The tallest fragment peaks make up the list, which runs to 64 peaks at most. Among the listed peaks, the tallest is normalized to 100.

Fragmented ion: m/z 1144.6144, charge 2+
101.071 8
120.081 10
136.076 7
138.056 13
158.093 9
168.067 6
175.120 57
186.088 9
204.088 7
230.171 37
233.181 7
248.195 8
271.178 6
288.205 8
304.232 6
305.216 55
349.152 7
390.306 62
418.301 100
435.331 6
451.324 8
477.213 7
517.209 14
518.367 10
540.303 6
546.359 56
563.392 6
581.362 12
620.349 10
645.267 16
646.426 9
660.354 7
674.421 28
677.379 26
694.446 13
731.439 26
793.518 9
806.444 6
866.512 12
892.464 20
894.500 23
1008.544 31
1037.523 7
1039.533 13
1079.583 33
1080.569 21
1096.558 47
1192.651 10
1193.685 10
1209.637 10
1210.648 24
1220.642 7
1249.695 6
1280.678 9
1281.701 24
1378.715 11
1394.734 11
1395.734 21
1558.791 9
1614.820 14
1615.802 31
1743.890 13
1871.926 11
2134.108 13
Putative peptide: [+304.2071]-LQQGYNAIGFSQGGQFLR, probability 0.99
Formula: C97[13C]7H159N27[15N]2O29; Calculated mass: 2287.2034 Da; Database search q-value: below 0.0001; Taxon: Mus musculus; Residues whose order the peaks leave open: S11-Q12, G14-F16
Labelled peaks: 175.120 -> y1+; 288.205 -> y2+; 620.349 -> y5+; 677.379 -> y6+; 892.464 -> y8+; 1039.533 -> y9+; 1096.558 -> y10+; 1209.637 -> y11+; 1280.678 -> y12+; 1394.734 -> y13+; 1614.820 -> y15+; 418.301 -> b1+; 546.359 -> b2+; 674.421 -> b3+; 731.439 -> b4+; 894.500 -> b5+; 1008.544 -> b6+; 1079.583 -> b7+; 1192.651 -> b8+; 1249.695 -> b9+; 158.093 -> y1-NH3+; 271.178 -> y2-NH3+; 660.354 -> y6-NH3+; 390.306 -> a1+; 518.367 -> a2+; 646.426 -> a3+; 866.512 -> a5+; 186.088 -> int. QG; 349.152 -> int. QGY; 477.213 -> int. QQGY; 101.071 -> immonium Q; 120.081 -> immonium F; 136.076 -> immonium Y; 305.216 -> intact tag

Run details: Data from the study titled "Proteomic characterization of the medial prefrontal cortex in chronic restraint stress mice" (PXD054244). Sample: Mus musculus. Experimental condition: material: medial prefrontal cortex. The proteins were cleaved with trypsin. The instrument used was Orbitrap Fusion Lumos.